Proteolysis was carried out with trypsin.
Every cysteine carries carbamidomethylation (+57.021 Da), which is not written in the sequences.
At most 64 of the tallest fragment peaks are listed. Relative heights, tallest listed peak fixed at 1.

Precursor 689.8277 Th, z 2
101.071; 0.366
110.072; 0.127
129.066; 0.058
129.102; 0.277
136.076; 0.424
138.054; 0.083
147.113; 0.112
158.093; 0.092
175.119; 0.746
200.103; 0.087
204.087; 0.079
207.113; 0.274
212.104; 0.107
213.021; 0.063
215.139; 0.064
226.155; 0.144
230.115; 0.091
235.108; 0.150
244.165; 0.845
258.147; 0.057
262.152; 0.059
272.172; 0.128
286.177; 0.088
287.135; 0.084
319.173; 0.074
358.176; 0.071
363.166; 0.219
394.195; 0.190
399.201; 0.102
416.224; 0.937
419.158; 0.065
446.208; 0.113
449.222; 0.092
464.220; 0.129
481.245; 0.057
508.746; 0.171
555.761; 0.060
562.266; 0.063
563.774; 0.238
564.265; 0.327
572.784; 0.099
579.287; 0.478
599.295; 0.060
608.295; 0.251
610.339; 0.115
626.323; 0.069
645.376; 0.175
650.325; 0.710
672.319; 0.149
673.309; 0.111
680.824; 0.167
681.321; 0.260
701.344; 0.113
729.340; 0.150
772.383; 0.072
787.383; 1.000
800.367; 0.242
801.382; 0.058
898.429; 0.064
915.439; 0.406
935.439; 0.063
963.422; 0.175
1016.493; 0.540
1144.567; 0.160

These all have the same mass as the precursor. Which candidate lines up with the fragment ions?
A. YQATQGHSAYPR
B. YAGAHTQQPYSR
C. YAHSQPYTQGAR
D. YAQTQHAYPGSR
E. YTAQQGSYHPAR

D (YAQTQHAYPGSR). b and y ion matches: 10 for A, 11 for B, 5 for C, 20 for D and 6 for E.

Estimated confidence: almost certain, 99%
Fragment ions: 787.38 y7, 416.22 y4, 175.12 y1, 650.33 y6, 1016.49 y9, 579.29 y5, 136.08 immonium Y, 915.44 y8, 101.07 immonium Q, 564.27 y10-NH3^2, 207.11 a2, 681.32 p-NH3^2, 608.30 y11^2, 800.37 b7, 563.77 y10-H2O^2, 363.17 b3, 394.20 y7^2, 963.42 b8, 508.75 y9^2, 680.82 p-H2O^2, 1144.57 y10, 729.34 b6, 235.11 b2, 464.22 b4, 110.07 immonium H, 446.21 b4-H2O, 212.10 internal QT-H2O, 399.20 y4-NH3, 572.78 y10^2, 158.09 y1-NH3, 449.22 y8-H2O^2, 230.12 internal QT, 200.10 internal AQ, 319.17 y3, 898.43 y8-NH3, 935.44 a8, 562.27 y5-NH3, 599.30 y11-H2O^2, 262.15 y2